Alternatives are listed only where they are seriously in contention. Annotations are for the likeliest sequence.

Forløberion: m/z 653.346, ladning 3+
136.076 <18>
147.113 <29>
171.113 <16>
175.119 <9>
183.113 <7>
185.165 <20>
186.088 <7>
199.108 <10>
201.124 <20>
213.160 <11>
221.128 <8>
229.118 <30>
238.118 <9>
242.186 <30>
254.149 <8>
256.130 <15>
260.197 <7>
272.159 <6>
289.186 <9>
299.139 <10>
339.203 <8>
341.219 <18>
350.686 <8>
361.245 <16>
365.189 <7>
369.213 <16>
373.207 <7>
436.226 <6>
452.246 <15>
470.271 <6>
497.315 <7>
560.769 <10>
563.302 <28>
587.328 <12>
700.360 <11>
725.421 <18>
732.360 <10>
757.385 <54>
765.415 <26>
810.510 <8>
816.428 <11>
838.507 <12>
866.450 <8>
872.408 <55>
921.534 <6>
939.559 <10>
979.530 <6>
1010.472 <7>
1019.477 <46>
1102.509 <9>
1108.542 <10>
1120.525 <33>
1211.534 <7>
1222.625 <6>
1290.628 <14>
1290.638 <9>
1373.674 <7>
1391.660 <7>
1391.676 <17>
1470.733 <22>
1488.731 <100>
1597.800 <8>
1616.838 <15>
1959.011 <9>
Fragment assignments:
- 147.113: y1
- 171.113: internal GL
- 199.108: internal PT
- 201.124: a2
- 229.118: b2
- 238.118: internal PTG-18
- 242.186: y2-18
- 254.149: internal TGL-18
- 256.130: internal PTG
- 260.197: y2
- 272.159: internal TGL
- 350.686: y6^2+
- 361.245: y3
- 369.213: internal PTGL
- 373.207: internal TGLT
- 470.271: b9^2+
- 560.769: y10^2+
- 563.302: y5
- 700.360: y6
- 725.421: b7
- 757.385: y7
- 810.510: a8
- 838.507: b8
- 872.408: y8
- 921.534: b9-18
- 939.559: b9
- 1019.477: y9
- 1102.509: y10-18
- 1120.525: y10
- 1290.628: y12
- 1373.674: y13-18
- 1391.676: y13
- 1470.733: y14-18
- 1488.731: y14
- 1597.800: b15
- 1616.838: y15
Sequence: LDLKPTGLTFDGHSDTLK [high, 99%]
Molecular formula: C87H140N22O29
Theoretical neutral mass: 1957.0157 Da
Matched intensity: 71%
Backbone bonds with an ion: 15 of 17
Species: Verticillium dahliae
Precursor neutral mass: 1957.016 Da
Residues whose order the peaks leave open: L1-D2, S14-D15

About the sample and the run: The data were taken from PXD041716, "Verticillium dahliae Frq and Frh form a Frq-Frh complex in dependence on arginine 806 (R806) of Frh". Organism of origin: Verticillium dahliae JR2. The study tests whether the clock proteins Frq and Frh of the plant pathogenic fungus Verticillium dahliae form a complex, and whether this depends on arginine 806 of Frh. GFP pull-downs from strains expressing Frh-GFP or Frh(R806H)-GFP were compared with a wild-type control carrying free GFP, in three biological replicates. Digestion protease: trypsin. Which instrument? Q Exactive HF. Fragment peaks have been charge-reduced to 1+ wherever their charge could be determined.